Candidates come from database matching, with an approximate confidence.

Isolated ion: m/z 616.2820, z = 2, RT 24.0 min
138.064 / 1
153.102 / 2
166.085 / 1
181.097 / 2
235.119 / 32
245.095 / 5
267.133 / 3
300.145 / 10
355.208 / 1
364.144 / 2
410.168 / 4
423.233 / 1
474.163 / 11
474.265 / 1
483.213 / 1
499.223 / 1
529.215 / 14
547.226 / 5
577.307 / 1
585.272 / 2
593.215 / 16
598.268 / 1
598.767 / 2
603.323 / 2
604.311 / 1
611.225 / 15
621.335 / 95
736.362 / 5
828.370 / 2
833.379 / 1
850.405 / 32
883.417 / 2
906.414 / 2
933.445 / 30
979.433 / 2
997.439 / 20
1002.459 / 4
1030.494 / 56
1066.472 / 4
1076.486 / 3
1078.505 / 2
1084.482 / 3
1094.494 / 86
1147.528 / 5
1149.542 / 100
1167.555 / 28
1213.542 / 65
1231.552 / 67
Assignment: HPM[+15.9949]NDPTRTF 99%
Modifications: oxidation on M3
Formula: C52H78N16O17S
Monoisotopic mass: 1230.5452 Da
Bond coverage: 8 of 9
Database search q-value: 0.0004
Protein match: Glycosylated lysosomal membrane protein (GLMP, Q8WWB7)
Location: 176-185
Neutral mass: 1230.549 Da
Stretches of unproven order: P6-T7
Ion assignments: 166.085 = y1+ +F | 267.133 = y2+ +T | 423.233 = y3+ +R | 621.335 = y5+ +PT | 736.362 = y6+ +D | 850.405 = y7+ +N | 997.439 = y8+ +M[+15.9949] | 499.223 = y8++ | 1094.494 = y9+ +P | 235.119 = b2+ +HP | 611.225 = b5+ +M[+15.9949]ND | 483.213 = b8++ +PTR | 1066.472 = b9+ +T | 603.323 = y5-H2O+ | 604.311 = y5-NH3+ | 833.379 = y7-NH3+ | 933.445 = y8-CH4SO+ | 979.433 = y8-H2O+ | 1030.494 = y9-CH4SO+ | 1076.486 = y9-H2O+ | 364.144 = b3-H2O+ | 547.226 = b5-CH4SO+ | 593.215 = b5-H2O+ | 1231.552 = precursor+ | 245.095 = int PM[+15.9949] | 355.208 = int PTR | 474.163 = int PM[+15.9949]ND

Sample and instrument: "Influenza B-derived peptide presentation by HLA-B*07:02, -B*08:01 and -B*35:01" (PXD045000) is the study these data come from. The sample analysed here came from Homo sapiens. Sample details: strain: C1R.B*35:01; material: B-lymphoblastoid cells; genotype: transfected with HLA-B*35:01; treatment: uninfected; extract: HLA class I peptides immunopurified with W6/32 antibody; fraction: pool 2. No protease was used to prepare these peptides. Spectrometer: Q Exactive.